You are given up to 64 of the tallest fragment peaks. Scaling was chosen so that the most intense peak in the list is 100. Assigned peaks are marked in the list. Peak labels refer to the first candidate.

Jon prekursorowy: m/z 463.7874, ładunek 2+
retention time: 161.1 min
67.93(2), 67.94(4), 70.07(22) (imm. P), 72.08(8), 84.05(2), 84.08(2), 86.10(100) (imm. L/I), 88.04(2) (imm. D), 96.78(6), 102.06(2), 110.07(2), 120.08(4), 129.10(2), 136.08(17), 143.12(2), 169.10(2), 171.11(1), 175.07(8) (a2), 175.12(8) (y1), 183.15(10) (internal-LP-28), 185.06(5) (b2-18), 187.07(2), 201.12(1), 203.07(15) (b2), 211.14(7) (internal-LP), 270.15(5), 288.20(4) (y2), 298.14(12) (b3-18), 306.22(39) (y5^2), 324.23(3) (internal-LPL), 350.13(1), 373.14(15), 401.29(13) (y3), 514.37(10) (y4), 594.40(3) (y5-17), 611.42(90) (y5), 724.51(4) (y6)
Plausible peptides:
1. SDLPLLLR [45%]
2. SDLLPLLR [25%]
3. none of these [30%]
Measured neutral mass: 925.560 Da

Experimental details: Experimental condition: organism: Synechococcus; treatment: cyanophage infection. Digestion was done with trypsin. Fragmentation: HCD; instrument: Q Exactive.